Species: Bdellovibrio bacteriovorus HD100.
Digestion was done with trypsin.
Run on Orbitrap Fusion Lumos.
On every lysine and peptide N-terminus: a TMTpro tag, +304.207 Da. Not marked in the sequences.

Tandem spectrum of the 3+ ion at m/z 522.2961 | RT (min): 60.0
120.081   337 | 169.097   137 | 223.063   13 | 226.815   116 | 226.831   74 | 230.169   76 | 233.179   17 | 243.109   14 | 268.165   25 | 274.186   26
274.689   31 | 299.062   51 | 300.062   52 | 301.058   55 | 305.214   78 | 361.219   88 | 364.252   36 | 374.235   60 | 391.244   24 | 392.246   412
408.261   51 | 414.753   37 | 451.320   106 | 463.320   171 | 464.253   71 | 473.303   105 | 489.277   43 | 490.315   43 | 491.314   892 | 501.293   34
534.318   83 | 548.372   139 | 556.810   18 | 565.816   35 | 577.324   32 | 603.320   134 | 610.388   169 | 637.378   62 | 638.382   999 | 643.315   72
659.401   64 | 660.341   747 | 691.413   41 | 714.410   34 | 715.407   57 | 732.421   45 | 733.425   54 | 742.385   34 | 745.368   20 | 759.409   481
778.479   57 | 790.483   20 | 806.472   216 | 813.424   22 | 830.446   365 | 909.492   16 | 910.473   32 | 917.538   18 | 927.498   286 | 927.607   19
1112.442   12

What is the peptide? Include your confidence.
SVFPAVGNQSVR
Confidence: very high, 99%
Runners-up: none close

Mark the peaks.
| m/z | ion |
|---|---|
| 120.081 | immonium F |
| 169.097 | int. PA |
| 243.109 | int. NQ |
| 268.165 | int. PAV |
| 274.186 | y2 |
| 305.214 | intact tag |
| 361.219 | y3 |
| 364.252 | a1 |
| 392.246 | b1 |
| 463.320 | a2 |
| 464.253 | y9^2+ |
| 473.303 | b2-H2O |
| 489.277 | y4 |
| 491.314 | b2 |
| 603.320 | y5 |
| 610.388 | a3 |
| 638.382 | b3 |
| 643.315 | y6-NH3 |
| 660.341 | y6 |
| 742.385 | y7-NH3 |
| 759.409 | y7 |
| 778.479 | a5 |
| 806.472 | b5 |
| 813.424 | y8-NH3 |
| 830.446 | y8 |
| 909.492 | y9-H2O |
| 910.473 | y9-NH3 |
| 927.498 | y9 |

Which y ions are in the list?
y2, y3, y4, y5, y6, y7, y8 and y9.

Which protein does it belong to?
PLD phosphodiesterase domain-containing protein (Bd3603, Q6MHE6), residues 461 to 472.

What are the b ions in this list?
b1, b2, b3 and b5.

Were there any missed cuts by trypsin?
None were missed.